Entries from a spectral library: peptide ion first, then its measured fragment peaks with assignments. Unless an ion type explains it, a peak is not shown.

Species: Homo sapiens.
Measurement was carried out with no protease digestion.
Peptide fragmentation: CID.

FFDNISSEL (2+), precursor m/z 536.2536
217.082 [4] = int(SE)
243.134 [4] = y2-H2O
261.145 [4] = y2
286.103 [2] = int(SSE-H2O)
304.114 [4] = int(SSE)
348.177 [13] = y3
410.171 [2] = b3
417.198 [5] = y4-H2O
435.209 [86] = y4
548.293 [5] = y5
609.306 [2] = a5
620.272 [11] = b5-NH3
637.299 [100] = b5
662.335 [2] = y6
707.304 [3] = b6-NH3
724.331 [19] = b6
794.341 [2] = b7-NH3
811.364 [3] = b7
922.390 [2] = b8-H2O
923.379 [7] = b8-NH3
940.405 [19] = b8
Certainty: 99%